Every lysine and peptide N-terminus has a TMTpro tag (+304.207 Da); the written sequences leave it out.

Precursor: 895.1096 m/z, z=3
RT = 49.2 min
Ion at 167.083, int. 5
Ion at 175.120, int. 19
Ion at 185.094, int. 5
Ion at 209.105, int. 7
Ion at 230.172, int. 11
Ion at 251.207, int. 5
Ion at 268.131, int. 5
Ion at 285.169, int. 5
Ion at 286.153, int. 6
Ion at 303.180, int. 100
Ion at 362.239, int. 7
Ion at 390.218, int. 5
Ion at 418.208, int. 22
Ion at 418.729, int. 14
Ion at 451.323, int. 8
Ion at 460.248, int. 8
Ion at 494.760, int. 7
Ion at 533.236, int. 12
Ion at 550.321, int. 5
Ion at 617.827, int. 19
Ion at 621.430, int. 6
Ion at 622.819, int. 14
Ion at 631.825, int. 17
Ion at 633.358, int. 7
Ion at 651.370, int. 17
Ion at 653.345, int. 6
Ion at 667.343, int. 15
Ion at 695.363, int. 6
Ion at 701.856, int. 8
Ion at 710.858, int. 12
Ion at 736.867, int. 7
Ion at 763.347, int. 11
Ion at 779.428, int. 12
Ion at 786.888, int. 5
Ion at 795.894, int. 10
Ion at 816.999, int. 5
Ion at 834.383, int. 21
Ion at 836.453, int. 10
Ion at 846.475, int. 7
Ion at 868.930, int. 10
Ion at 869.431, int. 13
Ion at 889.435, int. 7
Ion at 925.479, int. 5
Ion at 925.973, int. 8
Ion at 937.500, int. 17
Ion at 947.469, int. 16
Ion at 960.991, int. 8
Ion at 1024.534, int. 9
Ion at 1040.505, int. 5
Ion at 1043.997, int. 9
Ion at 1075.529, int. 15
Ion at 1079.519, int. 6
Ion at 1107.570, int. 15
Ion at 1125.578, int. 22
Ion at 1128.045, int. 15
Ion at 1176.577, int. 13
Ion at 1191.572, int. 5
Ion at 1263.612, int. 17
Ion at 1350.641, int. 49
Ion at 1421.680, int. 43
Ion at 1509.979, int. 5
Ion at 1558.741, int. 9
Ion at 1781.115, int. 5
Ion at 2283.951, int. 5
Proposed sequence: GTSTQGTSTHASSTQLAMVDDQR - 99%
Modifications: only the fixed ones | Elemental formula: C101[13C]7H180N32[15N]2O43S | Explained intensity: 77% | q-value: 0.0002 | Protein: Frizzled-3 (Fzd3, Q61086) | Organism: Mus musculus | Precursor neutral mass: 2682.307 Da
Peaks accounted for:
y1: 175.120
y2: 303.180
y3: 418.208
y4: 533.236
y6: 763.347
y7: 834.383
y8: 947.469
y9: 1075.529
y10: 1176.577
y11: 1263.612
y12: 1350.641
y13: 1421.680
y14: 1558.741
b1: 362.239
b3: 550.321
b4: 651.370
b5: 779.428
b6: 836.453
b7: 937.500
b8: 1024.534
b9: 1125.578
b10^2: 631.825
b11^2: 667.343
b12^2: 710.858
b15^2: 868.930
b16^2: 925.479
b17^2: 960.991
y2-H2O: 285.169
y2-NH3: 286.153
b4-H2O: 633.358
b9-H2O: 1107.570
b10-H2O^2: 622.819
b12-H2O^2: 701.856
b14-H2O^2: 795.894
prec-NH3^3: 889.435
int(HA): 209.105
b15^2 13C: 869.431
b16^2 13C: 925.973

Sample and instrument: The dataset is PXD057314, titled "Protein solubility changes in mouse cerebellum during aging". Organism(s): Mus musculus. Conditions of this sample: run type: fraction series; material: cerebellum; fraction: 42. Enzyme used for proteolysis: trypsin. The measurements used Orbitrap Exploris 480 as the mass spectrometer and HCD for fragmentation.